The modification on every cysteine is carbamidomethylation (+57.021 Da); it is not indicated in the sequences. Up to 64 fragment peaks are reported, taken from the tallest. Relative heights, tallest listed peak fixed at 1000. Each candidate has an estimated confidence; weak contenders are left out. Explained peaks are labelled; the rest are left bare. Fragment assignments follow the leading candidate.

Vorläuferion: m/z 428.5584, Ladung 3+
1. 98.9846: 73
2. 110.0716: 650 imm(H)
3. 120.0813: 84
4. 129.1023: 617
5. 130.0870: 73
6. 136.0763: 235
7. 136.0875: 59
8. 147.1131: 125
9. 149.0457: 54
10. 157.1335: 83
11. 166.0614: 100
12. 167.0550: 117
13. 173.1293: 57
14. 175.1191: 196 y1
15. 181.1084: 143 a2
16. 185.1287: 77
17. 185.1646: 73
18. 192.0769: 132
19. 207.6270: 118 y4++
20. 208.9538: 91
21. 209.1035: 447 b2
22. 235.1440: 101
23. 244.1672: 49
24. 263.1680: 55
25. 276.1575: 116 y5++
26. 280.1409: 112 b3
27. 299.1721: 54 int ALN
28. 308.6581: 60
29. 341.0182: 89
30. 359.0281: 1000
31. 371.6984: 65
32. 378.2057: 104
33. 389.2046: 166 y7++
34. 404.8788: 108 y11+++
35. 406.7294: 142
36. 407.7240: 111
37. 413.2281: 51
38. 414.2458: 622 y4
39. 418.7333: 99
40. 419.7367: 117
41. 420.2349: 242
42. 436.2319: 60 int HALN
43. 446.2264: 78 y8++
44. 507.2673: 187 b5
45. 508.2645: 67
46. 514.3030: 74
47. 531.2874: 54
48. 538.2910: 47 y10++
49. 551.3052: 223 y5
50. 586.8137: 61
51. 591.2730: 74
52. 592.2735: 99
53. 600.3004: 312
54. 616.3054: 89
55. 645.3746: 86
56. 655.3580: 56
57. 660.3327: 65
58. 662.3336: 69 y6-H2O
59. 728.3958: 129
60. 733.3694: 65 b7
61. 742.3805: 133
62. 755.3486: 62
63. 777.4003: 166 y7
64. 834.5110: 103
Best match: AHALNPEHPAAR [99%]
Molecular formula: C55H86N20O16 | Bonds covered: 8 of 11

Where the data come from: For digestion, trypsin was used.